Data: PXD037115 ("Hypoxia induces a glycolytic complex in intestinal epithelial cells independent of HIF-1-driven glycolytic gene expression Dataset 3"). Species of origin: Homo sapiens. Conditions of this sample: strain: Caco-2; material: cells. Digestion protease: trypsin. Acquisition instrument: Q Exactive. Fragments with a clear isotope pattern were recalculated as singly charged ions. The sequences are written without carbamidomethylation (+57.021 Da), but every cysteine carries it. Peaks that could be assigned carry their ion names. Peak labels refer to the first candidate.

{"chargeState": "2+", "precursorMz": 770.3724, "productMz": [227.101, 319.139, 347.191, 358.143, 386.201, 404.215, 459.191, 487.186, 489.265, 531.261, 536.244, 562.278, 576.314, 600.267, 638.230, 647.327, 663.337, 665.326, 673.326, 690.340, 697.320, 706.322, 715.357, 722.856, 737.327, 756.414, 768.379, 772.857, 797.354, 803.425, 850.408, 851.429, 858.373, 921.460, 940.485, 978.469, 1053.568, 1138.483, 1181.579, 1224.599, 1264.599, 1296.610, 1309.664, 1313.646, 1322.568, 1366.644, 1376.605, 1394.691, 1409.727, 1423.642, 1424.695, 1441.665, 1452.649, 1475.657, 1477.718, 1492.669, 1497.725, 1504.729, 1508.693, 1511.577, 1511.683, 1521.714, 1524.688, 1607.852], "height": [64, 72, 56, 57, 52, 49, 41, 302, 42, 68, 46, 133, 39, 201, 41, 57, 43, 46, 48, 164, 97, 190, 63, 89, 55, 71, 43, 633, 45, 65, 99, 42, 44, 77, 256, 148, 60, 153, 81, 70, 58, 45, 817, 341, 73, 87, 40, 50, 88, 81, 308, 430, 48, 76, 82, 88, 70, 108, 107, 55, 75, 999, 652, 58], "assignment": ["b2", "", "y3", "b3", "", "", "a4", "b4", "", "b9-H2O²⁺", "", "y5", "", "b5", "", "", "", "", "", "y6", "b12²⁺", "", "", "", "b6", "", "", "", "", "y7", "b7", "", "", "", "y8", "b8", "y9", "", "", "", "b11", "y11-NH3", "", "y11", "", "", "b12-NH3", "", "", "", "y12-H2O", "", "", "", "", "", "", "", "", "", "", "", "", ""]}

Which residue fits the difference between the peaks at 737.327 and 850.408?
Difference 113.081, in line with leucine or isoleucine (L/I) (residue mass 113.084).

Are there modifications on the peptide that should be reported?
No modification to report.

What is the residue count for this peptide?
Peptide length = 13 residues.

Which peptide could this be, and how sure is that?
1) PEMEIHLQTNAEK (99%)